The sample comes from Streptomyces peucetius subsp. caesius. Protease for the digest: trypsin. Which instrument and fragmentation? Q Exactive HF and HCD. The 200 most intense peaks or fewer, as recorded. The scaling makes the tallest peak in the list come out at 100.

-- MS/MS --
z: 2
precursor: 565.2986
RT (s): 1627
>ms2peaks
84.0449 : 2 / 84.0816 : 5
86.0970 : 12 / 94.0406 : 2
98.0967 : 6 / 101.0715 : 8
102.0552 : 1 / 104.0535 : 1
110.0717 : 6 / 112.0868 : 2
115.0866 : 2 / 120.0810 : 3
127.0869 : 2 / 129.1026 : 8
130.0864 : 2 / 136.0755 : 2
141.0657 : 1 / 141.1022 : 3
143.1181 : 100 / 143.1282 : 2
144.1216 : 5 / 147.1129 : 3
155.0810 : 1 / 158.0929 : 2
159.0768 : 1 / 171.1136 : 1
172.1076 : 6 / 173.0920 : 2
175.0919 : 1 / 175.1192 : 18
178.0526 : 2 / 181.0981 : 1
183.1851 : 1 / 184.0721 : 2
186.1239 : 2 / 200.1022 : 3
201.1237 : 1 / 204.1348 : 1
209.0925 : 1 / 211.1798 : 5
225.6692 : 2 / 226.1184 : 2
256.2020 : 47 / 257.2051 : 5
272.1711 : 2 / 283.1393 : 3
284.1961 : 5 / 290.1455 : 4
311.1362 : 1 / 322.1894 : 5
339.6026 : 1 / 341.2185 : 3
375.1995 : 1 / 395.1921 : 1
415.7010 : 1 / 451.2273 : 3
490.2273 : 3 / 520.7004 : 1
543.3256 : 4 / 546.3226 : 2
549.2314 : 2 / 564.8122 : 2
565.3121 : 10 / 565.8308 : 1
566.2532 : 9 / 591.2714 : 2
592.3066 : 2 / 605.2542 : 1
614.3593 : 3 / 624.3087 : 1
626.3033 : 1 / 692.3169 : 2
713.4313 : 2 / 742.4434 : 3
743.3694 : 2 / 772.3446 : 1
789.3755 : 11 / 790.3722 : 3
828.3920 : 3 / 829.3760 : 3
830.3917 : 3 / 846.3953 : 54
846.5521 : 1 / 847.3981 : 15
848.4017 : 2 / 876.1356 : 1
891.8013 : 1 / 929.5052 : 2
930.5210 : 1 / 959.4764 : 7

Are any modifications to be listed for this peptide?
Yes, carbamidomethylation on the N-terminus.

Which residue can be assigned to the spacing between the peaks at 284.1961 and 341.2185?
Delta = 57.0224; match: glycine (G) (residue mass 57.0215).

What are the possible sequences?
[+57.0215]-IIGPTTAEDR
ID confidence: 85%
Other possibilities: none of these (15%)

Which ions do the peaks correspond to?
  84.0449 imm(E-H2O)
  86.0970 imm(L/I)
  102.0552 imm(E)
  112.0868 imm(R-NH3)
  127.0869 int GP-CO
  143.1181 a1
  144.1216 a1+i
  155.0810 int GP
  158.0929 y1-NH3
  171.1136 b1
  173.0920 int TA
  175.1192 y1
  256.2020 a2
  257.2051 a2+i
  284.1961 b2
  290.1455 y2
  341.2185 b3
  395.1921 y7²⁺
  490.2273 y4
  591.2714 y5
  692.3169 y6
  772.3446 y7-NH3
  789.3755 y7
  790.3722 y7+i
  828.3920 y8-H2O
  829.3760 y8-NH3
  846.3953 y8
  847.3981 y8+i
  848.4017 y8+2i
  959.4764 y9

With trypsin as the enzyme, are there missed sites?
No missed sites.

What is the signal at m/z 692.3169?
The peak at m/z 692.3169 comes from y6, that is, the last 6 residues (TTAEDR), charge 1+.

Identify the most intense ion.
The identity of the m/z 143.1181 peak is a1: the first residue (I), charge 1+, minus CO.

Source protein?
cysteine desulfurase (OGH68_08305, A0ABY6I685), residues 334 to 343.